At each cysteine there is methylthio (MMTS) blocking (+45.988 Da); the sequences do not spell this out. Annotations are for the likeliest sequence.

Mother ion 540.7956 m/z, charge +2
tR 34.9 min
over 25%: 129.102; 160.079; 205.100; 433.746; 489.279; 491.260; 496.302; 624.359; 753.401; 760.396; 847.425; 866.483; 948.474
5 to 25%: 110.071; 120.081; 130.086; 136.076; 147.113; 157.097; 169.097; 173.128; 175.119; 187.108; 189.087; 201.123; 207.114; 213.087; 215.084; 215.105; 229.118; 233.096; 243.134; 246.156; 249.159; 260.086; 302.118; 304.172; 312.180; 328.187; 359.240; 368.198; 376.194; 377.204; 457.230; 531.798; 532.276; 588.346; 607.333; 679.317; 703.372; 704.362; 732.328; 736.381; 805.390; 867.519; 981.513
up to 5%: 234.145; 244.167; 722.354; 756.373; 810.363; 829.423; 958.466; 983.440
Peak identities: 175.119 is y1, 246.156 is y2, 359.240 is y3, 496.302 is y4, 624.359 is y5, 753.401 is y6, 377.204 is y6++, 866.483 is y7, 433.746 is y7++, 981.513 is y8, 491.260 is y8++, 215.105 is b2, 328.187 is b3, 457.230 is b4, 722.354 is b6, 607.333 is y5-NH3, 304.172 is y5-NH3++, 736.381 is y6-NH3, 368.198 is y6-H2O++, 187.108 is a2, 532.276 is precursor-NH3++, 201.123 is DL-CO internal, 229.118 is DL internal, 243.134 is LE internal, 110.071 is imm(H)
Proposed sequence: VDLEQHLAR
Conf.: 0.99
Close rivals: none in contention
Modified residues: none | Elemental formula: C46H77N15O15 | Monoisotopic mass: 1079.5724 Da | Share of listed intensity explained: 42% | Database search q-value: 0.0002 | Observed mass: 1079.577 Da
Further peaks fit a co-eluting peptide: MTSGDVLSNR (2+), giving 233.096 is b2, 376.194 is y3, 489.279 is y4, 588.346 is y5, 703.372 is y6, 760.396 is y7, 847.425 is y8, 948.474 is y9

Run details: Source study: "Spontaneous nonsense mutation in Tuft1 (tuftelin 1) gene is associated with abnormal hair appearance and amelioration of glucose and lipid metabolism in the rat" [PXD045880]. Sample from Rattus norvegicus. The sample: strain: BXH6 recombinant inbred; material: liver; genotype: Tuft1 nonsense mutant. Peptides were produced with trypsin as the protease. The mass spectrometer used was Orbitrap Exploris 480, with HCD as the fragmentation method.